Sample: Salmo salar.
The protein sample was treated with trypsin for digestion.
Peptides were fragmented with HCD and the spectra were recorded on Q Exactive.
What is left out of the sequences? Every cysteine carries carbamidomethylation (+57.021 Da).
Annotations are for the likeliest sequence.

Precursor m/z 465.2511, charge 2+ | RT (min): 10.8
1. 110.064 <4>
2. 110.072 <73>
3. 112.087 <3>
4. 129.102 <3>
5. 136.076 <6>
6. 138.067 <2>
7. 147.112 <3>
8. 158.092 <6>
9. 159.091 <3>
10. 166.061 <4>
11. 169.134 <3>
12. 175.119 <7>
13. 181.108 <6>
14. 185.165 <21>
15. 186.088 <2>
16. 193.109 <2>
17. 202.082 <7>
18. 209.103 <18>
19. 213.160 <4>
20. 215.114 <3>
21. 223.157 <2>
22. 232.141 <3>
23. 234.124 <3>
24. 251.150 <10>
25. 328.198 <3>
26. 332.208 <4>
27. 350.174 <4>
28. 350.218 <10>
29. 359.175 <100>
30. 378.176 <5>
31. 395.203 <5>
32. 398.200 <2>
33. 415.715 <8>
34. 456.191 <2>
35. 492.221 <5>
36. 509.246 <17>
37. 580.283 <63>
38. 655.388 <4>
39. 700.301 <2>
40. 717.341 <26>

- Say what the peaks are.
  110.072 = H immonium | 112.087 = R-NH3 immonium | 136.076 = Y immonium | 158.092 = y1-NH3 | 175.119 = y1 | 181.108 = int(HA-CO) | 185.165 = a2 | 186.088 = int(AN) | 209.103 = int(HA) | 213.160 = b2 | 215.114 = y2-NH3 | 223.157 = int(LH-CO) | 232.141 = y2 | 251.150 = int(LH) | 332.208 = b3-H2O | 350.218 = b3 | 359.175 = y6^2 | 378.176 = y3-NH3 | 395.203 = y3 | 415.715 = y7^2 | 492.221 = y4-NH3 | 509.246 = y4 | 580.283 = y5 | 717.341 = y6

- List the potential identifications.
  VLHANYGR, 99%

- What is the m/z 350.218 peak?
  m/z 350.218 is assigned as b3, that is, the first 3 residues (VLH), charge 1+.

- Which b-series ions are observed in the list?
  b2 and b3.

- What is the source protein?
  L-rhamnose-binding lectin CSL1 isoform X1 (LOC106608489, A0A1S3SC33), residues 249 to 256.

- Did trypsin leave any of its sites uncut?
  Missed sites: 0.